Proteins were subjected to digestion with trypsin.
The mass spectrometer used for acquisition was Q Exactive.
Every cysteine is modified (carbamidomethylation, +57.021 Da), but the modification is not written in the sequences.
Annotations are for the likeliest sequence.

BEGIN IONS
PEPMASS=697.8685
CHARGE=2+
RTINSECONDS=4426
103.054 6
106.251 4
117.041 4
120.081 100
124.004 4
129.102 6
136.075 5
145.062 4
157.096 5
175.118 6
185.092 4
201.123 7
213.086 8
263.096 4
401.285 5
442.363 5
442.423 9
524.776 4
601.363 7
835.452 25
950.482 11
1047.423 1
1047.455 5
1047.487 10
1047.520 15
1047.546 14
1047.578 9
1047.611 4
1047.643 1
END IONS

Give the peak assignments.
[(175.118, "y1"), (401.285, "y3"), (601.363, "y5"), (835.452, "y7"), (950.482, "y8"), (1047.546, "y9"), (201.123, "b2"), (185.092, "int. PD-CO"), (213.086, "int. PD"), (120.081, "Imm-F")]

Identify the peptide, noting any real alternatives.
ISFPDSFAEIIR (confidence 99%)

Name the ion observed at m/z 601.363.
The ion y5 gives the peak at m/z 601.363; it corresponds to the last 5 residues (AEIIR), charge 1+.